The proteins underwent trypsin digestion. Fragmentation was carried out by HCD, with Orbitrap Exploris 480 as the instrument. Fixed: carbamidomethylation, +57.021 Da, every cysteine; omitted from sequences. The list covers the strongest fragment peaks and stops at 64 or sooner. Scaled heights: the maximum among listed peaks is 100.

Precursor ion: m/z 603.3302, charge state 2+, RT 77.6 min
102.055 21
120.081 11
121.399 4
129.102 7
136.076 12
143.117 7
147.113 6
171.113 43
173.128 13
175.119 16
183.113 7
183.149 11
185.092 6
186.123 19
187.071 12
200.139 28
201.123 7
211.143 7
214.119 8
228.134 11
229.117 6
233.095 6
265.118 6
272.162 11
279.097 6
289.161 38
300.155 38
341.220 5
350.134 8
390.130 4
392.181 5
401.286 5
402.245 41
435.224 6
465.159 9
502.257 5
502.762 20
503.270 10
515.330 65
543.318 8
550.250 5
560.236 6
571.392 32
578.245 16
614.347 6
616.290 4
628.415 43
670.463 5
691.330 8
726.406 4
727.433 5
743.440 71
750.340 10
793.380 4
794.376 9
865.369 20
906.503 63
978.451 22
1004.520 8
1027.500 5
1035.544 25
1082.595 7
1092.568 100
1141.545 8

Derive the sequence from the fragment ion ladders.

The precursor m/z of 603.3302 at charge 2+ translates to a neutral mass of 1204.646 Da.

y series from the C-terminal end, starting value H2O + H+ (19.018):
y1 175.119: +156.101 = R
y? 289.161: +114.042 = perhaps N, or G + G
y? 402.245: +113.084 = L/I
y? 515.330: +113.085 = L/I
y? 628.415: +113.085 = L/I
y? 743.440: +115.025 = D
y? 906.503: +163.063 = Y
y? 1035.544: +129.041 = E
y? 1092.568: +57.024 = G
From the end of the y ladder to the whole peptide (MH+): 113.09 = L/I

Start at 1.007 (a proton) and follow the b series from the N-terminus:
b2 171.113: +170.106 = maybe A + V, or G + L/I; order not shown
b3 300.155: +129.042 = E
b5 578.245: +278.090 = maybe D + Y, or F + M, or M + M(+15.99); order not shown
b6 691.330: +113.085 = L/I

So far the sequence reads LGEYDLLL[114.042 Da]R, with masses in place of the unread parts. Leu and Ile weigh the same, so both are written L.

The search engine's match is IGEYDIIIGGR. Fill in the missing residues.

The gap of 114.042 is GG, calculated 114.043.
Total: 1204.645 Da calculated, 1204.646 Da from the precursor.

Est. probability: 0.99
Peak assignments: 175.119 (y1), 289.161 (y3), 402.245 (y4), 515.330 (y5), 628.415 (y6), 743.440 (y7), 906.503 (y8), 1035.544 (y9), 1092.568 (y10), 171.113 (b2), 300.155 (b3), 578.245 (b5), 691.330 (b6), 560.236 (b5-H2O), 143.117 (a2), 272.162 (a3), 550.250 (a5), 187.071 (internal GE), 201.123 (internal DI-CO), 228.134 (internal IGG), 229.117 (internal DI), 279.097 (internal YD), 341.220 (internal IIGG), 350.134 (internal GEY), 392.181 (internal YDI), 465.159 (internal GEYD), 102.055 (imm E), 136.076 (imm Y)